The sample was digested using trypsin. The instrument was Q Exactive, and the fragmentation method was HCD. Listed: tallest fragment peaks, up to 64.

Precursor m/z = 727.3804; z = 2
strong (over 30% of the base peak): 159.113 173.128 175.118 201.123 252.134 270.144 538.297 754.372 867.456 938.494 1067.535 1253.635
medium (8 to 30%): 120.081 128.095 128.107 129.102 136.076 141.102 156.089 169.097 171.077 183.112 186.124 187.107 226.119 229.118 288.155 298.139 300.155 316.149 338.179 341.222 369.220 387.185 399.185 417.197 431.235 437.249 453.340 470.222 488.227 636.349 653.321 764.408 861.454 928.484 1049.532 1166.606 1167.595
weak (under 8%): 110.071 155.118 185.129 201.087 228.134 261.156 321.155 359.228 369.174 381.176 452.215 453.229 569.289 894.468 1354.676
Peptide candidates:
  VTSVEAITDTVYR	0.99
Modifications: none; Formula: C63H104N16O23; Monoisotopic mass: 1452.7460 Da; Mass error: +0.2 ppm; Explained intensity: 73%; Cleavages seen: 12 of 12; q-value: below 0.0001; Order not fixed by the main ion series: none
Assignments: 1067.54 -> y9; 938.49 -> y8; 754.37 -> y6; 270.14 -> b3-H2O; 867.46 -> y7; 201.12 -> b2; 538.30 -> y4; 1253.64 -> y11; 173.13 -> a2; 159.11 -> SV-CO internal; 175.12 -> y1; 183.11 -> b2-H2O; 653.32 -> y5; 187.11 -> SV internal; 229.12 -> VE internal; 1166.61 -> y10; 1049.53 -> y9-H2O; 300.16 -> VEA internal; 288.16 -> b3; 387.19 -> SVEA internal; 316.15 -> SVE internal; 338.18 -> y2; 437.25 -> y3; 169.10 -> SV-H2O internal; 298.14 -> SVE-H2O internal; 417.20 -> TSVE internal; 136.08 -> Y immonium; 321.16 -> y2-NH3; 369.17 -> y6-NH3^2; 185.13 -> AI internal; 1354.68 -> y12; 201.09 -> EA internal; 569.29 -> b6-H2O